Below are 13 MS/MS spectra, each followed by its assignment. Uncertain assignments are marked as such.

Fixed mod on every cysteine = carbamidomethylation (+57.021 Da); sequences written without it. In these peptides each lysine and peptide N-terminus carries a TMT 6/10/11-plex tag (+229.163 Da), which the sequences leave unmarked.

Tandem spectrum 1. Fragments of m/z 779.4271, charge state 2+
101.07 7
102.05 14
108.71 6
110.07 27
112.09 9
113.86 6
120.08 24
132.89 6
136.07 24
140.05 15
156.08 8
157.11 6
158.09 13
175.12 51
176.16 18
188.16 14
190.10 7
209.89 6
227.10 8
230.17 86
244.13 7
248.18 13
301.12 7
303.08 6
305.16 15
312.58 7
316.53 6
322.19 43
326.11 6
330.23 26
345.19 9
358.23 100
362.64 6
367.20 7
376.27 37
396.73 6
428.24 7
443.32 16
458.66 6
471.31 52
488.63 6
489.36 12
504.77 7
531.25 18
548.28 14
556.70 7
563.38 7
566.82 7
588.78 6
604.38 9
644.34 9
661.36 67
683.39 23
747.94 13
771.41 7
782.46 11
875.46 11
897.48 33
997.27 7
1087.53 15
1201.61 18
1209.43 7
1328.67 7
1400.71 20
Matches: {"QLPDVDLPEFR": "strong"}
Modified residues: only the fixed ones
Mass error: -0.3 ppm
Bond coverage: 8 of 10
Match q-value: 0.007
Residues whose order the peaks leave open: P3-D4, P8-E9
Interpreted peaks: Q immonium (101.07), E immonium (102.05), R-NH3 immonium (112.09), F immonium (120.08), y1-H2O (157.11), y1-NH3 (158.09), y1 (175.12), int(PE) (227.10), cleaved tag (230.17), y2-NH3 (305.16), y2 (322.19), a1 (330.23), b1 (358.23), a2 (443.32), b2 (471.31), y4-NH3 (531.25), y4 (548.28), y5-NH3 (644.34), y5 (661.36), b4 (683.39), b5 (782.46), y7 (875.46), b6 (897.48), y9 (1087.53)

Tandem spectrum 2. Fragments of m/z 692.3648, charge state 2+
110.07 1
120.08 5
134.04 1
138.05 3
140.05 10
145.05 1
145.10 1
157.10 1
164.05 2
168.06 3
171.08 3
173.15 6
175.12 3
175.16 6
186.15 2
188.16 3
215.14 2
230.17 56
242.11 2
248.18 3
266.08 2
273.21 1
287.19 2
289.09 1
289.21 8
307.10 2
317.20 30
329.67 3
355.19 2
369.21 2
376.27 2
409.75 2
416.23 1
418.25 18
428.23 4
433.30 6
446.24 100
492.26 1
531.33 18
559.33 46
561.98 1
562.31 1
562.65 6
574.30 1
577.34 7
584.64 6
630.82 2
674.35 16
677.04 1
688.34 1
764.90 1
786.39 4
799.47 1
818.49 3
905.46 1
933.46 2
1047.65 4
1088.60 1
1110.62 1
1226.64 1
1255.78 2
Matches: not identified

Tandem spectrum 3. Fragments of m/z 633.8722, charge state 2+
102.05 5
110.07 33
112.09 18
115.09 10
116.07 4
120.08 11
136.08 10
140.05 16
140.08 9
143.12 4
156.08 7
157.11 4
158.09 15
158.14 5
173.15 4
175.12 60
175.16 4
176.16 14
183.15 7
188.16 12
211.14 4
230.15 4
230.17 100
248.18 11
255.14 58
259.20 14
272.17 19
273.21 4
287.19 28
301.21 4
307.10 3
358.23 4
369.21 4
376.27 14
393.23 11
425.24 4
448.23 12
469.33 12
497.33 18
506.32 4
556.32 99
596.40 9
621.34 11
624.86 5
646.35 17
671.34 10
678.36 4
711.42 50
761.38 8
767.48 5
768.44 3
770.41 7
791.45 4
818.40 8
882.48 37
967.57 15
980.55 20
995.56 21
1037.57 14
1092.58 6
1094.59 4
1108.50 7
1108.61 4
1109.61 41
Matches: {"GPIVDGGGLPR": "strong"}
Modified residues: only the fixed ones
Mass error: +0.3 ppm
Bond coverage: 8 of 10
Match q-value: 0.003
Residues whose order the peaks leave open: P2-I3
Interpreted peaks: R-NH3 immonium (112.09), y1-H2O (157.11), y1-NH3 (158.09), y1 (175.12), int(PI-CO) (183.15), int(PI) (211.14), cleaved tag (230.17), y2-NH3 (255.14), a1 (259.20), y2 (272.17), b1 (287.19), int(PIVD) (425.24), a3 (469.33), b3 (497.33), y6 (556.32), b4 (596.40), precursor-H2O^2 (624.86), y7 (671.34), b5 (711.42), b6 (768.44), y8 (770.41), b8 (882.48), a9 (967.57), y10 (980.55), b9 (995.56)

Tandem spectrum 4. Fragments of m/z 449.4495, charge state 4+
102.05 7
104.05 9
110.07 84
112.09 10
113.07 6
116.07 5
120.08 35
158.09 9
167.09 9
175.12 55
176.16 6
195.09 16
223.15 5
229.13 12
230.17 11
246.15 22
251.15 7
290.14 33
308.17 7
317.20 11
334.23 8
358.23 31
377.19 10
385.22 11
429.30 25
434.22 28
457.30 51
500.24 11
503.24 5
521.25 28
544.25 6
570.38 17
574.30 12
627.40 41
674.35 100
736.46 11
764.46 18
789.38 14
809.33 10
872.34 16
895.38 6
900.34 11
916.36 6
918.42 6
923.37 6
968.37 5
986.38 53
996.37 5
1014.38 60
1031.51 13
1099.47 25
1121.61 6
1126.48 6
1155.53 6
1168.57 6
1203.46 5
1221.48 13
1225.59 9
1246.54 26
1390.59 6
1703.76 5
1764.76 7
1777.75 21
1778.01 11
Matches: unassigned

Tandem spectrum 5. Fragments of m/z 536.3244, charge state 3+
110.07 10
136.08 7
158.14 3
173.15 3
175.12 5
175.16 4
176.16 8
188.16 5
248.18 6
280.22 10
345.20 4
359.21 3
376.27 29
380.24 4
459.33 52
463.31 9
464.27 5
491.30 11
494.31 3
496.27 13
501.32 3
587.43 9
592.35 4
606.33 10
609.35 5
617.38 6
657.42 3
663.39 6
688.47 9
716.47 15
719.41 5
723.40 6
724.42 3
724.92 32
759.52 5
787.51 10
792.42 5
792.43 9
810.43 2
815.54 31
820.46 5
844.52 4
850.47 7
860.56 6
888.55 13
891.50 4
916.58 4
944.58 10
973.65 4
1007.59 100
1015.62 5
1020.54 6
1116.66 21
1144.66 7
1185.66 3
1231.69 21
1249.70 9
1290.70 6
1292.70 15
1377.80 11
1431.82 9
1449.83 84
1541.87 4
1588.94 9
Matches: {"KEATIDDK": "very strong"}
Modified residues: only the fixed ones
Mass error: -2.0 ppm
Bond coverage: 7 of 7
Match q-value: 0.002
Residues whose order the peaks leave open: none
Interpreted peaks: y1 (376.27), y2 (491.30), b5^2 (501.32), b1 (587.43), y3 (606.33), a2 (688.47), b2 (716.47), y4 (719.41), a3 (759.52), b3 (787.51), y5 (820.46), a4 (860.56), b4 (888.55), y6 (891.50), y7 (1020.54), b6 (1116.66), b7 (1231.69)

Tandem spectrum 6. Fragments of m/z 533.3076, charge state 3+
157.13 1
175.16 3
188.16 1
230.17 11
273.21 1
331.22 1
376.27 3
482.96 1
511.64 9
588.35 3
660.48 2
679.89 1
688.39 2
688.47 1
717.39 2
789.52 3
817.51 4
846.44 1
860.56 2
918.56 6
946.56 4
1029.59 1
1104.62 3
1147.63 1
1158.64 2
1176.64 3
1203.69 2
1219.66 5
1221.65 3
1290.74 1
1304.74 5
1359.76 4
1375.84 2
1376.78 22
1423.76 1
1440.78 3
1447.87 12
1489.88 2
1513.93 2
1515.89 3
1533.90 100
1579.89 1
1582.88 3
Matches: {"TKEEM[Oxidation]EK": "moderate"}
Interpreted peaks: cleaved tag (230.17), b1 (331.22), y1 (376.27), y3-CH4SO (588.35), a2 (660.48), b2 (688.47), y4-CH4SO (717.39), a3 (789.52), b3 (817.51), y5-CH4SO (846.44), a4 (918.56), b4 (946.56), b5-CH4SO (1029.59), b6-CH4SO (1158.64), y6-CH4SO (1203.69)

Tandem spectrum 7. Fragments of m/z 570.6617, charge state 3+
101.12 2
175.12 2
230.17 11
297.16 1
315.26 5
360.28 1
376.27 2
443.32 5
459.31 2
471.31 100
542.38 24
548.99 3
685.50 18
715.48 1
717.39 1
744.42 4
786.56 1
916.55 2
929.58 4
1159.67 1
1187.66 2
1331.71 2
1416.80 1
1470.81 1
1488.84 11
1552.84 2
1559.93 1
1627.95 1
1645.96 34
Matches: unassigned

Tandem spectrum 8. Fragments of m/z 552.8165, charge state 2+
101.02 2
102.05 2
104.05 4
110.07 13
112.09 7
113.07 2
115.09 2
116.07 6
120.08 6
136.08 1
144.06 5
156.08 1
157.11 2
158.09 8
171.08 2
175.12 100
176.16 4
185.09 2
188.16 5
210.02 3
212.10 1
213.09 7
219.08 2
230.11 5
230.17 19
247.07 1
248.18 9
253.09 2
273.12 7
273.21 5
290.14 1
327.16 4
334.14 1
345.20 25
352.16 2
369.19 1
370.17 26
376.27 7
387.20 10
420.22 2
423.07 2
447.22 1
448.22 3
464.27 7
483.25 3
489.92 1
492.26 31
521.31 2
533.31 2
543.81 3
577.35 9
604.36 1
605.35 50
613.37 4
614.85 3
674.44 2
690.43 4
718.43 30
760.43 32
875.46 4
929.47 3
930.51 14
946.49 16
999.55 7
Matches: {"DFILPDR": "strong"}
Modified residues: only the fixed ones
Mass error: +0.6 ppm
Bond coverage: 6 of 6
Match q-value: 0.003
Residues whose order the peaks leave open: none
Interpreted peaks: R-NH3 immonium (112.09), F immonium (120.08), y1-H2O (157.11), y1-NH3 (158.09), y1 (175.12), int(PD-CO) (185.09), int(PD) (213.09), cleaved tag (230.17), y2-NH3 (273.12), y2 (290.14), b1 (345.20), y3-H2O (369.19), y3-NH3 (370.17), y3 (387.20), a2 (464.27), y4-NH3 (483.25), b2 (492.26), precursor-H2O^2 (543.81), a3 (577.35), b3 (605.35), y5 (613.37), a4 (690.43), b4 (718.43), y6 (760.43), b6 (930.51)

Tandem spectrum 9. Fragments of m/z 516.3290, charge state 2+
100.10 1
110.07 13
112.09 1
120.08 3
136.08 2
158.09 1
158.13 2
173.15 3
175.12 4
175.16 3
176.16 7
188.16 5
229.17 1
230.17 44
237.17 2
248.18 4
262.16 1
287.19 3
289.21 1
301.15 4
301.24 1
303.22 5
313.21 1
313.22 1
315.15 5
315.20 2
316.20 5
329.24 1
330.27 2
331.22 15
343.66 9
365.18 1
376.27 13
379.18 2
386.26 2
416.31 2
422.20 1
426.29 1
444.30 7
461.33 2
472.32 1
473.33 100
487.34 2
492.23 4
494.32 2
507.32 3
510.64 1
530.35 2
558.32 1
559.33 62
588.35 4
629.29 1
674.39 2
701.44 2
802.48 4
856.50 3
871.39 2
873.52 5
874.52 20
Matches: no reliable match

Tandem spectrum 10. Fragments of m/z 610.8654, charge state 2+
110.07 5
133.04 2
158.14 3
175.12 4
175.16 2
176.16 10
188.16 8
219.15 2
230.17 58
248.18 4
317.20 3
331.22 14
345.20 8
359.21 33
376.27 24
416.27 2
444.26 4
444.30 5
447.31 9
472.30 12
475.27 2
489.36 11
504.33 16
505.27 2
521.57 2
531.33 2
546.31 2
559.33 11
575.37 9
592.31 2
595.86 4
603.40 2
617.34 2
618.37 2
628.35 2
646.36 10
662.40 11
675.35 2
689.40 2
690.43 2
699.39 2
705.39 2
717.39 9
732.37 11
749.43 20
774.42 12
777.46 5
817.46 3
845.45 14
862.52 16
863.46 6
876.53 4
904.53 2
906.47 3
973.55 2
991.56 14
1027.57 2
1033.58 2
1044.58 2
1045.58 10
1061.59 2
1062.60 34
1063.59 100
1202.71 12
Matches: {"ELSSAGAK": "very strong"}
Modified residues: only the fixed ones
Mass error: -1.3 ppm
Bond coverage: 7 of 7
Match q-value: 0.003
Residues whose order the peaks leave open: none
Interpreted peaks: cleaved tag (230.17), a1 (331.22), b1 (359.21), y1 (376.27), a2 (444.30), y2 (447.31), b2 (472.30), y3 (504.33), a3 (531.33), b3 (559.33), y4 (575.37), b4-H2O (628.35), b4 (646.36), y5 (662.40), a5 (689.40), b5-H2O (699.39), b5 (717.39), y6 (749.43), b6 (774.42), a7 (817.46), b7 (845.45), y7 (862.52)

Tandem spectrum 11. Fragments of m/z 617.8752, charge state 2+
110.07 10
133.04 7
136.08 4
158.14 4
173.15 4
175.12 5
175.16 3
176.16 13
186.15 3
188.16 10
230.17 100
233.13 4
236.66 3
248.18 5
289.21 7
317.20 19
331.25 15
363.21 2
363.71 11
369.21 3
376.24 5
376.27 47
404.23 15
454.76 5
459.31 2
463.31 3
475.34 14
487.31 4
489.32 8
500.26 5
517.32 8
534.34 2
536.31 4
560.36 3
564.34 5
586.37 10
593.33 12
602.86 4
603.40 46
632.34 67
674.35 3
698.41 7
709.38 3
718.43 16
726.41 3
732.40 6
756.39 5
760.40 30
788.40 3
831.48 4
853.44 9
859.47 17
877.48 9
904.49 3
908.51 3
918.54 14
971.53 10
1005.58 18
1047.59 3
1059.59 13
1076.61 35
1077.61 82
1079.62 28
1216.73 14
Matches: {"SSLDQVK": "strong"}
Modified residues: only the fixed ones
Mass error: +1.9 ppm
Bond coverage: 6 of 6
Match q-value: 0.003
Residues whose order the peaks leave open: none
Interpreted peaks: cleaved tag (230.17), a1 (289.21), b1 (317.20), a2 (376.24), y1 (376.27), b2 (404.23), y2 (475.34), a3 (489.32), b3 (517.32), y3-NH3 (586.37), y3 (603.40), b4 (632.34), y4 (718.43), a5 (732.40), b5 (760.40), b6 (859.47), y6 (918.54)

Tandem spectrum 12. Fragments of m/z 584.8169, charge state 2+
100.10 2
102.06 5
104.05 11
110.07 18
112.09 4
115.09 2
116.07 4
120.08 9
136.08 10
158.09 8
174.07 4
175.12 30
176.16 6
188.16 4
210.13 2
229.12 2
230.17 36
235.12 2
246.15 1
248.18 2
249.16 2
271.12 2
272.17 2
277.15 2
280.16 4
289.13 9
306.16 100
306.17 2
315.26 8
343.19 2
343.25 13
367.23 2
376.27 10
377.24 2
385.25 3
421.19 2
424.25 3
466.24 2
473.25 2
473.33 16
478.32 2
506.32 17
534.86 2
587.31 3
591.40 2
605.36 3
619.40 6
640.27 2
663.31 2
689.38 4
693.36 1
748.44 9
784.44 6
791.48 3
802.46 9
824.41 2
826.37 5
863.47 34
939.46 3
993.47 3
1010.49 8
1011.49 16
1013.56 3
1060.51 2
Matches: {"LYIEDMR": "strong"}
Modified residues: only the fixed ones
Mass error: +2.7 ppm
Bond coverage: 6 of 6
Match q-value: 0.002
Residues whose order the peaks leave open: none
Interpreted peaks: E immonium (102.06), M immonium (104.05), R-NH3 immonium (112.09), Y immonium (136.08), y1-NH3 (158.09), y1 (175.12), cleaved tag (230.17), int(YI-CO) (249.16), int(YI) (277.15), y2-NH3 (289.13), y2 (306.16), a1 (315.26), b1 (343.25), y3 (421.19), a2 (478.32), b2 (506.32), a3 (591.40), b3 (619.40), y5 (663.31), b4 (748.44), y6 (826.37), b5 (863.47)

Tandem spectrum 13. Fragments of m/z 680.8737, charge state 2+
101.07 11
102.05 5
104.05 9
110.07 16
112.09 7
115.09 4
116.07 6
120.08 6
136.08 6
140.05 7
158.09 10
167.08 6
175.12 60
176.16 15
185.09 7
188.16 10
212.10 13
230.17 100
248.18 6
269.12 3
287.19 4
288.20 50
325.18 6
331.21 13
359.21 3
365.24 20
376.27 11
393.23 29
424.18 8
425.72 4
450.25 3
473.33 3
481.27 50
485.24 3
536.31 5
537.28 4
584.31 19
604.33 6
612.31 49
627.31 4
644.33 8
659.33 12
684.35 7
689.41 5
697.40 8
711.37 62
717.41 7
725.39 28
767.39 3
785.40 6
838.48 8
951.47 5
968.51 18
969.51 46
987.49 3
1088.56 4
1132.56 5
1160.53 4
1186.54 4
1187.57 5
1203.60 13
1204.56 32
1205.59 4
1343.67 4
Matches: {"YPNLPSEGVR": "moderate"}
Interpreted peaks: E immonium (102.05), R-NH3 immonium (112.09), Y immonium (136.08), y1-NH3 (158.09), y1 (175.12), cleaved tag (230.17), int(PNL) (325.18), y3 (331.21), a1 (365.24), b1 (393.23), b3 (604.33), y6-NH3 (627.31), y6 (644.33), a4 (689.41), b4 (717.41), y9 (968.51)

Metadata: The sample originates from Nematostella vectensis. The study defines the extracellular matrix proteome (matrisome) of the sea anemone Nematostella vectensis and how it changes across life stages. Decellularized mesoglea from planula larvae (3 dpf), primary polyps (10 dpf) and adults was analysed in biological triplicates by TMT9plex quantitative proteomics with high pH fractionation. The protease here was trypsin. Source instrument: Q Exactive.